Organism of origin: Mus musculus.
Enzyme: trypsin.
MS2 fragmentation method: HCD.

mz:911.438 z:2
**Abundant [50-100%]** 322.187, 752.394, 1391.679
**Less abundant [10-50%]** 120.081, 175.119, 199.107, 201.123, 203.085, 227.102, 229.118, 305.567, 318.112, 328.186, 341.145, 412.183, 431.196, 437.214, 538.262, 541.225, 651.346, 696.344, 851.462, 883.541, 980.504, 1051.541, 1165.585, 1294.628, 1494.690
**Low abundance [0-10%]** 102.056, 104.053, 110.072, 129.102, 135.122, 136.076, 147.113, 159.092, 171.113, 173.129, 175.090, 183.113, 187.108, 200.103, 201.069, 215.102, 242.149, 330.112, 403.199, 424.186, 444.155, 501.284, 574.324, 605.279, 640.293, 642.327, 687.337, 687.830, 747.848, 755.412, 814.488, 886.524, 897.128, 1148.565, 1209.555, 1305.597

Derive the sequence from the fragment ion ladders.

For precursor m/z 911.438 and charge 2+: neutral mass 1820.861 Da.

y series | from C-terminus | start H2O + H+ (19.018):
y1 175.119: +156.101 = R
y2 322.187: +147.068 = F
y3 437.214: +115.027 = D
y4 538.262: +101.048 = T
y5 651.346: +113.084 = L/I
y6 752.394: +101.048 = T
y7 851.462: +99.068 = V
y8 980.504: +129.042 = E
y9 1051.541: +71.037 = A
y10 1165.585: +114.044 = N
y11 1294.628: +129.043 = E
y12 1391.679: +97.051 = P
y13 1494.690: +103.011 = C
Last y -> MH+ (whole peptide): 327.18 = residues not identified by this step

b-ion series, N-terminus onward, starting at 1.007 (a proton):
b2 229.118: +228.111 = a gap, perhaps D + L/I, or E + V, or M + P
b3 328.186: +99.068 = V
b4 431.196: +103.010 = C

The steps fix [228.111]VCPENAEVTLTDFR, where a mass stands for residues that they leave open. Mass does not tell L from I, so L stands for either.

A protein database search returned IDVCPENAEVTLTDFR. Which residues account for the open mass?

228.111 = ID (calculated 228.111)
Peptide mass: 1820.861 Da (calculated).

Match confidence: near certain
What each peak is: 322.187 [y2] | 1391.679 [y12] | 752.394 [y6] | 229.118 [b2] | 980.504 [y8] | 851.462 [y7] | 318.112 [DVC internal] | 203.085 [VC internal] | 1051.541 [y9] | 1165.585 [y10] | 227.102 [PE internal] | 696.344 [y12^2+] | 328.186 [b3] | 201.123 [a2] | 341.145 [PEN internal] | 1494.690 [y13] | 431.196 [b4] | 538.262 [y4] | 120.081 [Imm-F] | 651.346 [y5] | 175.119 [y1] | 199.107 [PE-CO internal] | 412.183 [PENA internal] | 1294.628 [y11] | 541.225 [PENAE internal] | 437.214 [y3] | 687.830 [y12-NH3^2+] | 215.102 [DV internal] | 640.293 [PENAEV internal] | 330.112 [CPE internal] | 175.090 [VC-CO internal] | 187.108 [DV-CO internal] | 747.848 [y13^2+] | 1148.565 [y10-NH3] | 687.337 [y12-H2O^2+] | 444.155 [CPEN internal] | 102.056 [Imm-E] | 201.069 [CP internal] | 403.199 [a4]